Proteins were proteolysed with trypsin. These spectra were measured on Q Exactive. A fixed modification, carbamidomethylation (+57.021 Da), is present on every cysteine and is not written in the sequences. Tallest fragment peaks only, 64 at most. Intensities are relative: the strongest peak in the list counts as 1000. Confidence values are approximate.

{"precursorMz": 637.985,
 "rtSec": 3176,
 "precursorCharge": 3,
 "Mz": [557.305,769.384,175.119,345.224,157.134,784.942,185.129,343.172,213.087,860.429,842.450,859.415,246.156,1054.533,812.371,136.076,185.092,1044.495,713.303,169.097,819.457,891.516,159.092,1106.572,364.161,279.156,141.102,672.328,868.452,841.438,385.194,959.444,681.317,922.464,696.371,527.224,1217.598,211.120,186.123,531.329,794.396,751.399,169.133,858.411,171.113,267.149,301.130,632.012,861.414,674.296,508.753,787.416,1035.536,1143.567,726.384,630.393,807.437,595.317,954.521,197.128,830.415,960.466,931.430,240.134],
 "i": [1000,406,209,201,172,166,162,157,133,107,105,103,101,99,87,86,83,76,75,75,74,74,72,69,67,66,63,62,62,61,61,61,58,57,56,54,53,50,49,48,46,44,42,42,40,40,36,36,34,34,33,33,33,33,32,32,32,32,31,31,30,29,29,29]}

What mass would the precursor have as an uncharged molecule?
Subtract 1.00728 from the m/z and multiply the result by 3: 1910.933 Da.

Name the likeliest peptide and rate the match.
LAFPEHYWVPDPDAVR [high, 99%]

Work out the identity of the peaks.
557.305 is y5, 769.384 is y7, 175.119 is y1, 345.224 is y3, 157.134 is a2, 185.129 is b2, 213.087 is internal-PD, 1054.533 is y9, 812.371 is internal-PEHYWV, 136.076 is imm(Y), 185.092 is internal-PD-CO, 1044.495 is b8, 713.303 is internal-PEHYW, 159.092 is imm(W), 364.161 is internal-PEH, 279.156 is y5 2+, 672.328 is y6, 868.452 is y8, 385.194 is y7 2+, 527.224 is internal-PEHY, 1217.598 is y10, 169.133 is internal-VP-CO, 858.411 is b7, 171.113 is internal-AV, 301.130 is internal-HY, 1143.567 is b9, 197.128 is internal-VP, 830.415 is a7